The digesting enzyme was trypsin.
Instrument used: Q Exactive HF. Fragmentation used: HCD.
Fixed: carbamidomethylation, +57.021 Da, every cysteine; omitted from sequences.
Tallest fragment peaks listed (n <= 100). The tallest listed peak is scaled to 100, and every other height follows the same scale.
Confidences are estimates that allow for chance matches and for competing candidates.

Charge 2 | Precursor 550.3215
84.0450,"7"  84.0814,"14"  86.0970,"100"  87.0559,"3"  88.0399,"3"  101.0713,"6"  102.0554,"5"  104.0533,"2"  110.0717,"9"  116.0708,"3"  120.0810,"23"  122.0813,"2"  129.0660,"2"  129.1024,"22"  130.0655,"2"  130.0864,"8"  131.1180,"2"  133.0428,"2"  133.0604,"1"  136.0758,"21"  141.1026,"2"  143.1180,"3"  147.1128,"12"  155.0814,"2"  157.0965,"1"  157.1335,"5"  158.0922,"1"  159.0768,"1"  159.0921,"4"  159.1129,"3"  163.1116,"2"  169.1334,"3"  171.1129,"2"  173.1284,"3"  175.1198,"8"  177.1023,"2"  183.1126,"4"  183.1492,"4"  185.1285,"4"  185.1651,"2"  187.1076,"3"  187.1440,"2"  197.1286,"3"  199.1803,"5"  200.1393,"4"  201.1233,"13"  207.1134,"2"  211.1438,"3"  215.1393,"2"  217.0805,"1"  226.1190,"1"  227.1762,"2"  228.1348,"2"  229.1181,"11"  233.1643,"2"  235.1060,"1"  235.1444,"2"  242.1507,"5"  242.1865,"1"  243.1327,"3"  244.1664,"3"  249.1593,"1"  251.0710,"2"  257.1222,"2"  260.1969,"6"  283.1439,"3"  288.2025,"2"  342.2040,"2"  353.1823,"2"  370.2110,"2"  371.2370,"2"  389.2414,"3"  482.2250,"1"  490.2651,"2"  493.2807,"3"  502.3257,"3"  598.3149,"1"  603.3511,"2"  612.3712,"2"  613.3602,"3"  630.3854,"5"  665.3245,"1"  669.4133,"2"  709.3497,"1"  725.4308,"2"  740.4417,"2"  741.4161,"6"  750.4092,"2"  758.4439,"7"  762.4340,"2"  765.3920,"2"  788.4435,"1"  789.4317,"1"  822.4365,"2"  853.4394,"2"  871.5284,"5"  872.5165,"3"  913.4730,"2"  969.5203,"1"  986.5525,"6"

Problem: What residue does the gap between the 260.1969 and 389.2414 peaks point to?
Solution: Observed 129.0445, residue mass 129.0426, matched to glutamate (E).

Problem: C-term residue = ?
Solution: K, that is, lysine.

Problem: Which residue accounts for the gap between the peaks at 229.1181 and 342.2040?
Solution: The gap amounts to 113.0859; the matching residue is leucine or isoleucine (L/I) at residue mass 113.0841.

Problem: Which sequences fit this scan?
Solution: LDIQQLELK
Confidence in the match: high, 99%
Could also be: none

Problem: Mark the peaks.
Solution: 147.1128 -> y1, 260.1969 -> y2, 389.2414 -> y3, 502.3257 -> y4, 630.3854 -> y5, 758.4439 -> y6, 871.5284 -> y7, 986.5525 -> y8, 229.1181 -> b2, 342.2040 -> b3, 129.1024 -> y1-H2O, 130.0864 -> y1-NH3, 242.1865 -> y2-H2O, 612.3712 -> y5-H2O, 613.3602 -> y5-NH3, 741.4161 -> y6-NH3, 969.5203 -> y8-NH3, 822.4365 -> b7-H2O, 201.1233 -> a2, 215.1393 -> internal LE-CO, 242.1507 -> internal IQ, 243.1327 -> internal LE, 370.2110 -> internal IQQ, 84.0450 -> E-H2O immonium, 84.0814 -> K-NH3 immonium, 86.0970 -> L/I immonium, 88.0399 -> D immonium, 101.0713 -> Q immonium, 102.0554 -> E immonium

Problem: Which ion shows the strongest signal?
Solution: Identity of m/z 86.0970: L/I immonium - the immonium ion of leucine or isoleucine.